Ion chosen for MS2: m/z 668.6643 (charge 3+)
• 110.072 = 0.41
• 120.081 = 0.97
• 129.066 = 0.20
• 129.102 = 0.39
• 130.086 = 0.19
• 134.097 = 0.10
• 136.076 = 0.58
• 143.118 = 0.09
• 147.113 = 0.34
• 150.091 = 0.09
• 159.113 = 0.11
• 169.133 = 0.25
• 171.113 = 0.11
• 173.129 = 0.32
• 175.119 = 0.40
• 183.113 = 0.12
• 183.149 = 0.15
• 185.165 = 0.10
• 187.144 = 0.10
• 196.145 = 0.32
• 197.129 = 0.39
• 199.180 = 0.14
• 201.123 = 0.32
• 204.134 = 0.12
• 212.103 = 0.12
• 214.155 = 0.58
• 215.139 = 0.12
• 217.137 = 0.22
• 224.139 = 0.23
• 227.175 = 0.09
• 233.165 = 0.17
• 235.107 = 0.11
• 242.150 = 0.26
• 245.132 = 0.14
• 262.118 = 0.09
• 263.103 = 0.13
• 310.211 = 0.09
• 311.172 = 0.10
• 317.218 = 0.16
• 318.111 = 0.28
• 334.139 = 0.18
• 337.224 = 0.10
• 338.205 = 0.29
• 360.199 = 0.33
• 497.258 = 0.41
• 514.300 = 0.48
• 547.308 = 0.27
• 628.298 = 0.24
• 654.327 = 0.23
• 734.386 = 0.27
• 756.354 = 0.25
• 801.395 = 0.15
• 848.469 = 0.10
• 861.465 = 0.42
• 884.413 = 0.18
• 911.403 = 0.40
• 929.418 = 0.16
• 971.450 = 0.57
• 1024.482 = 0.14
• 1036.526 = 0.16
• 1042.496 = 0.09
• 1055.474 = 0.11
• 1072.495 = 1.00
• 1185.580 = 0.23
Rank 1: QIIMADFITSQQMHGGAR (99%)
Modified residues: none | Formula: C85H138N26O26S2 | Theoretical neutral mass: 2002.9717 Da | Cleavages seen: 10 of 17 | Observed mass: 2002.971 Da | Residues whose order the peaks leave open: Q1-I2, I3-F7, G15-A17
Peaks accounted for:
1072.495 → y10
120.081 → Imm-F
214.155 → a2
971.450 → y9
110.072 → Imm-H
497.258 → y5
175.119 → y1
197.129 → internal IT-H2O
360.199 → y4
338.205 → b3-NH3
318.111 → internal MAD
242.150 → b2
756.354 → y7
628.298 → y6
1185.580 → y11
224.139 → b2-H2O
654.327 → b6-H2O
217.137 → internal IM-CO
129.066 → internal GA
334.139 → internal ADF
884.413 → y8
801.395 → b7-H2O
199.180 → internal II-CO
245.132 → internal IM
263.103 → internal DF
215.139 → internal IT
235.107 → internal DF-CO
1055.474 → y10-NH3
337.224 → b3-H2O
187.144 → internal IT-CO
227.175 → internal II

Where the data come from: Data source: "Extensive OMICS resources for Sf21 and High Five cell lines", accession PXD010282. The study covers Spodoptera frugiperda and Trichoplusia ni. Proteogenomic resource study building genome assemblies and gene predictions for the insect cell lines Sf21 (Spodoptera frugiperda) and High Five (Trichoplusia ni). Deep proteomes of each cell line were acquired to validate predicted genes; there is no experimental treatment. Sample conditions: strain: Sf21; material: cells; extract: tryptic peptides, high pH reversed-phase prefractionated; method: MaxQuant Andromeda peak list, HCD FTMS. Protease: trypsin. Fragment peaks have been charge-reduced to 1+ wherever their charge could be determined.